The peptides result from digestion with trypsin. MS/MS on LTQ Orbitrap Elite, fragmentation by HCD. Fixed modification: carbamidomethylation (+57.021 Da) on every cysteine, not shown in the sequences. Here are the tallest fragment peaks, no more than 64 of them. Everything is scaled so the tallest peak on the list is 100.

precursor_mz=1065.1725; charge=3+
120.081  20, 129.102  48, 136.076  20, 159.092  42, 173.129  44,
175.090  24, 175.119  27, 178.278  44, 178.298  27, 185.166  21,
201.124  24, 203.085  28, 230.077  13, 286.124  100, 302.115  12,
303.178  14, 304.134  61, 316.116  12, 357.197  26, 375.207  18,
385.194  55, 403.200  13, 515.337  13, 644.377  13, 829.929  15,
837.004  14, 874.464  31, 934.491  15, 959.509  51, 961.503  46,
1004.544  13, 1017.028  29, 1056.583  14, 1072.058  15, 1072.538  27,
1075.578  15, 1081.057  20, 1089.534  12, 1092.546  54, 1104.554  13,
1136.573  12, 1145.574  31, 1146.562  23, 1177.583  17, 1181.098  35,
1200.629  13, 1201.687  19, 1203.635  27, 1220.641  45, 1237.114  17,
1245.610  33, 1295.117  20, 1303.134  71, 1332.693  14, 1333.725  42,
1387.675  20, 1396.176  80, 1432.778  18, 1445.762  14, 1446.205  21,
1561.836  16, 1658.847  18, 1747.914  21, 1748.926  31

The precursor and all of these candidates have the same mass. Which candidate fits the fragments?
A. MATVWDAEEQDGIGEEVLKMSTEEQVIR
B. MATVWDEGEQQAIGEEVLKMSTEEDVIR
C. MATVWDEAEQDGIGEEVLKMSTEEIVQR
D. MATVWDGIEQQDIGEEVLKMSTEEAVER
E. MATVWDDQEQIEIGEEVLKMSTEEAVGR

C. b and y ions with a match: 21 for A, 8 for B, 23 for C, 7 for D and 10 for E.

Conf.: 0.99
Interpreted peaks: 286.124 b3-H2O | 1396.176 y24²⁺ | 1303.134 y23²⁺ | 304.134 b3 | 385.194 b4-H2O | 1092.546 y9 | 959.509 y17²⁺ | 961.503 y8 | 1220.641 y10 | 173.129 internal-TV-CO | 1333.725 y11 | 159.092 Imm-W | 1181.098 y21²⁺ | 1245.610 y22²⁺ | 874.464 y7 | 1145.574 y20²⁺ | 1748.926 y15+i | 1017.028 y18²⁺ | 203.085 b2 | 1203.635 y10-NH3 | 175.119 y1 | 1072.538 y19-NH3²⁺ | 175.090 a2 | 201.124 internal-TV | 1446.205 b26²⁺ | 1747.914 y15 | 1387.675 y24-NH3²⁺ | 1081.057 y19²⁺ | 375.207 a4 | 1432.778 y12 | 1237.114 y22-NH3²⁺ | 1561.836 y13 | 1072.058 y19-H2O²⁺ | 303.178 y2 | 515.337 y4 | 644.377 y5 | 403.200 b4 | 316.116 internal-DEA | 1136.573 y20-H2O²⁺ | 302.115 internal-WD